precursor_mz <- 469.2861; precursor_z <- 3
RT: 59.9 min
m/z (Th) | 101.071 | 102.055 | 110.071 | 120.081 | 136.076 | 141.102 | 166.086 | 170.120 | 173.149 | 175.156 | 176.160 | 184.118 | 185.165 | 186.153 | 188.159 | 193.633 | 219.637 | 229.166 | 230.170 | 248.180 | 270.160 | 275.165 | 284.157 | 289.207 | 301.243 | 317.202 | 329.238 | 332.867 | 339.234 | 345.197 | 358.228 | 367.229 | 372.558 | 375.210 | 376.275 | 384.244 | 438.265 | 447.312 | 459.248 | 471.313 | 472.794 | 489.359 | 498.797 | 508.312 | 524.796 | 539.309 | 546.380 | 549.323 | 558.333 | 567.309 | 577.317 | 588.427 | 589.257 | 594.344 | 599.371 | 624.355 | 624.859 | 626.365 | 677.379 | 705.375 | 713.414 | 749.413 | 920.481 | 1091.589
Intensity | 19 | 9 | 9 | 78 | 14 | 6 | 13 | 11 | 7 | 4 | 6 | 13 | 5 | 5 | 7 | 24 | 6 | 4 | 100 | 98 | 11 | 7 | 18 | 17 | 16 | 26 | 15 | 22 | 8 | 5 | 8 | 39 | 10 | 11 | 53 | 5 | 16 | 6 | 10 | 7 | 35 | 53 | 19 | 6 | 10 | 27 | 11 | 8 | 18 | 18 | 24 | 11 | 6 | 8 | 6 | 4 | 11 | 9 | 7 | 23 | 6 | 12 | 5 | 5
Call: (tmt)-VPSGLPDLK(tmt) and a sodium ion in place of a proton (+21.982 Da), position not fixed by the fragments, probability 0.90
Neutral mass: 1404.836 Da
Ions assigned: y1 +K(tmt) (376.275) | y2 +L (489.359) | y3 +D(na) (626.365) | y8 2+ (539.309) | b1 +(tmt)-V (329.238) | y6-H2O 2+ (438.265) | a1 (301.243) | whole tag (230.170)

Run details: The sample was prepared from Homo sapiens. Experimental condition: run type: fraction series; material: corneal stroma tissue (surgical lenticule); clinical group: myopia; tmt channels: low myopia (3 pools) and high myopia (3 pools); fraction: fraction 14. Enzyme: trypsin. MS/MS on Q Exactive, fragmentation by HCD.